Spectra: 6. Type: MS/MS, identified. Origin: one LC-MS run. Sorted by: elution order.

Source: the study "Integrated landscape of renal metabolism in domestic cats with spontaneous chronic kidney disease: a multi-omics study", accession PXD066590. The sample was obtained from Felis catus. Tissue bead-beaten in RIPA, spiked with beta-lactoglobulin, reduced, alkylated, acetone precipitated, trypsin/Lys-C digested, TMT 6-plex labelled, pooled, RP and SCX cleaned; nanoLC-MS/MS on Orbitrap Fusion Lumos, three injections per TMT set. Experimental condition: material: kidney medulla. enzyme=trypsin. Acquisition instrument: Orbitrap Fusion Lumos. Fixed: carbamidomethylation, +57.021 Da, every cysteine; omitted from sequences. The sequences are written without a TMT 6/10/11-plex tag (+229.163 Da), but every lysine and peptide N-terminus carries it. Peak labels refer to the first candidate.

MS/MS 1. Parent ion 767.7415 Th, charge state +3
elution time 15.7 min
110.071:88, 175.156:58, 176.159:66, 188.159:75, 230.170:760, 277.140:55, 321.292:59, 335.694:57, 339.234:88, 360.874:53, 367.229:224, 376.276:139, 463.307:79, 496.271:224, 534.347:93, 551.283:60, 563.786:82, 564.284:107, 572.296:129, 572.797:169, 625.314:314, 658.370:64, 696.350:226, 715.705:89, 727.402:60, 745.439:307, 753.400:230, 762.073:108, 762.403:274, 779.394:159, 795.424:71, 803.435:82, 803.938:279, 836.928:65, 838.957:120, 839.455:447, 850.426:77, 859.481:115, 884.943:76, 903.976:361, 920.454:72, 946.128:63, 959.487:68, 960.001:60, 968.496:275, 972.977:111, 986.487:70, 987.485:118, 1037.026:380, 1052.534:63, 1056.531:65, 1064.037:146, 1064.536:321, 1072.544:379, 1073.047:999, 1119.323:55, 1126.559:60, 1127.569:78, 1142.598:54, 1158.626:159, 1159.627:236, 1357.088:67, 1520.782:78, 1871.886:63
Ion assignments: [(376.28, "y1"), (463.31, "y2"), (534.35, "y3"), (745.44, "y5"), (859.48, "y6"), (1158.63, "y9"), (803.44, "y13^2"), (838.96, "y14^2"), (367.23, "b1"), (496.27, "b2"), (625.31, "b3"), (696.35, "b4"), (850.43, "b6"), (987.49, "b7"), (572.30, "b8^2"), (959.49, "y16-17^2"), (1126.56, "b8-17"), (563.79, "b8-17^2"), (339.23, "a1"), (762.07, "precursor-17^3"), (110.07, "Imm-H"), (230.17, "intact tag"), (564.28, "b8-17^2 M+1"), (572.80, "b8^2 M+1"), (762.40, "precursor-17^3 M+1"), (1127.57, "b8-17 M+1")]
Sequence: HEEAPGHRPTTNPNASK (99%)
Protein match: Cysteine and glycine-rich protein 1 (CSRP1, A0ABI7W8H2) | Precursor neutral mass: 2300.203 Da | Order not shown by the fragments: P5-G6, P9-T11, P13-N14

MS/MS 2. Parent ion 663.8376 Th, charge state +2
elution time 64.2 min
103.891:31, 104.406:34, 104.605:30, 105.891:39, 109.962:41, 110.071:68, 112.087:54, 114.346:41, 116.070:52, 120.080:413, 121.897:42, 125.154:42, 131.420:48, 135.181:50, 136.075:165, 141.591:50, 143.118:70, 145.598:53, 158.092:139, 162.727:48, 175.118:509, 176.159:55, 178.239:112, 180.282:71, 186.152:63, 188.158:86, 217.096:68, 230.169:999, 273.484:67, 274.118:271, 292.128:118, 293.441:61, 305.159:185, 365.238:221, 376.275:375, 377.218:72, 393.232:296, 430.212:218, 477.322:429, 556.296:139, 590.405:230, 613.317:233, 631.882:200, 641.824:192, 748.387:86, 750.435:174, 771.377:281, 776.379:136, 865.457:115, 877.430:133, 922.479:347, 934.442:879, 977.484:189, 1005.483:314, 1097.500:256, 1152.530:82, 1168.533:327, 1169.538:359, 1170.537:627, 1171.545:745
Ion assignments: [(175.12, "y1"), (771.38, "y7"), (393.23, "b1"), (556.30, "b2"), (613.32, "b3"), (776.38, "b4"), (877.43, "b5"), (934.44, "b6"), (1005.48, "b7"), (158.09, "y1-17"), (305.16, "y2-17"), (365.24, "a1"), (748.39, "a4"), (977.48, "a7"), (112.09, "Imm-R-17"), (120.08, "Imm-F"), (136.08, "Imm-Y"), (230.17, "intact tag")]
Sequence: YYGYTGAFR (99%)
Precursor neutral mass: 1325.661 Da | Order not shown by the fragments: none

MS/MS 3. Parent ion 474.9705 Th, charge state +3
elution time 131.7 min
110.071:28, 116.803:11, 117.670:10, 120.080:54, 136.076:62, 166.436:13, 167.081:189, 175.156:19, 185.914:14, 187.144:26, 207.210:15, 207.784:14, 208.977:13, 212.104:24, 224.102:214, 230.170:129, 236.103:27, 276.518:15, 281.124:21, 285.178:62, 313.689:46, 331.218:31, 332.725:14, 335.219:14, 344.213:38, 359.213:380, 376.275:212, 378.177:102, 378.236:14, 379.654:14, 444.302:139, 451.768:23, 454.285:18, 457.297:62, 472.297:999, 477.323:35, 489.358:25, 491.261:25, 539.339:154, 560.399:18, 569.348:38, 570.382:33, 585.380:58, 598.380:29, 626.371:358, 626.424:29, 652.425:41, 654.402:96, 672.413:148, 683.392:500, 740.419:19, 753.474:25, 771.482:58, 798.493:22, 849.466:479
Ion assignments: [(376.28, "y1"), (539.34, "y2"), (652.43, "y3"), (472.30, "b2"), (585.38, "b3"), (672.41, "b4"), (771.48, "b5"), (454.29, "b2-18"), (654.40, "b4-18"), (753.47, "b5-18"), (444.30, "a2"), (136.08, "Imm-Y"), (230.17, "intact tag")]
Sequence: LELSVLYK (95%)
Protein match: Ubiquitin thioesterase (OTUB1, A0ABI8AJF0) | Precursor neutral mass: 1421.890 Da | Order not shown by the fragments: L1-E2

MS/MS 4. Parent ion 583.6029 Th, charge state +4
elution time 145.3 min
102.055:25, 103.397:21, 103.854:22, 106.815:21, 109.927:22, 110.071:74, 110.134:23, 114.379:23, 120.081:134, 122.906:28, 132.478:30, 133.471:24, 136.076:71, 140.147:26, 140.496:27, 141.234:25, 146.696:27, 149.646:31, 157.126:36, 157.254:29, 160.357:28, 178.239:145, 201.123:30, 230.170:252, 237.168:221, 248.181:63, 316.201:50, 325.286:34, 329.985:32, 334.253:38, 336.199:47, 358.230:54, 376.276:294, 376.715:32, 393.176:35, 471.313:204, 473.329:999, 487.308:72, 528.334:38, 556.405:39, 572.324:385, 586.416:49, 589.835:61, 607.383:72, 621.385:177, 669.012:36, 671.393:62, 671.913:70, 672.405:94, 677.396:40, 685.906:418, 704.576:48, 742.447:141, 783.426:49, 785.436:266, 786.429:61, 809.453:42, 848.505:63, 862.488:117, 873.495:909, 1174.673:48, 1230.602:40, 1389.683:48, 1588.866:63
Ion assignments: [(376.28, "y1"), (473.33, "y2"), (237.17, "y2^2"), (586.42, "y3"), (848.51, "y5"), (572.32, "b4"), (671.39, "b5"), (785.44, "b6"), (621.39, "b8^2"), (685.91, "b9^2"), (742.45, "b10^2"), (873.50, "b12^2"), (677.40, "b9-17^2"), (487.31, "internal KE"), (102.06, "Imm-E"), (120.08, "Imm-F"), (230.17, "intact tag")]
Sequence: GLGDVNVKELFDIPK (99%)
Protein match: Phosphoenolpyruvate carboxykinase, cytosolic [GTP] (PCK1, A0ABI7WKA3) | Precursor neutral mass: 2330.382 Da | Order not shown by the fragments: G1-D4, V7-K8, F11-D12

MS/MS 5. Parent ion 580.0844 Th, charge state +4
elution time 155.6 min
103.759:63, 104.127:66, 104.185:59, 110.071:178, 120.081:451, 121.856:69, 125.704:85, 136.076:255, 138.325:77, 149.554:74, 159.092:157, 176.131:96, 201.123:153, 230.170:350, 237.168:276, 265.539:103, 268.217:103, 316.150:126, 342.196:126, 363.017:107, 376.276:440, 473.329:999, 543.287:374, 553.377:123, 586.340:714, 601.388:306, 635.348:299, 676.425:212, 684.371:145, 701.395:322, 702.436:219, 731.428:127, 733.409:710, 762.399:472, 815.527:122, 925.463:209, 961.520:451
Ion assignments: [(376.28, "y1"), (473.33, "y2"), (237.17, "y2^2"), (601.39, "y4"), (702.44, "y5"), (815.53, "y6"), (586.34, "b3"), (733.41, "b4"), (961.52, "b6"), (201.12, "internal LS"), (316.15, "internal DLS"), (120.08, "Imm-F"), (230.17, "intact tag")]
Sequence: QLDFLDLSNNLLTGAPK (99%)
Protein match: LRRCT domain-containing protein (LRG1, A0ABI8ARC5) | Precursor neutral mass: 2316.308 Da | Order not shown by the fragments: Q1-D3, L5-D6, L7-L11, G14-A15

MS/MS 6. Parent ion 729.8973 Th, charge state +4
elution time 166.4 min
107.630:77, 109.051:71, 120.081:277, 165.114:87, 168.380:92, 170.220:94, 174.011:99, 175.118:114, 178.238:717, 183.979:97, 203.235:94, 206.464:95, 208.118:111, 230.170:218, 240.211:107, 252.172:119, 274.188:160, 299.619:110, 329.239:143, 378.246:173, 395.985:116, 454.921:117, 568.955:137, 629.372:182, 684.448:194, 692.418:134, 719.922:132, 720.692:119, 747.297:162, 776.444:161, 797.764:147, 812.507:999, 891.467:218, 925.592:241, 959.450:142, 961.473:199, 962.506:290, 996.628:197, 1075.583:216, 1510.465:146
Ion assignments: [(175.12, "y1"), (274.19, "y2"), (629.37, "y6"), (776.44, "y7"), (891.47, "y8"), (962.51, "y9"), (1075.58, "y10"), (329.24, "b1"), (684.45, "b4"), (812.51, "b6"), (925.59, "b7"), (996.63, "b8"), (120.08, "Imm-F"), (230.17, "intact tag")]
Sequence: VLELAGLAPGPFCGMVLADFGAQVVR (90%)
Protein match: Alpha-methylacyl-CoA racemase (SLC45A2, A0ABI7Y157) | Precursor neutral mass: 2915.560 Da | Order not shown by the fragments: L2-L4, A5-G6, P9-V16, G21-V24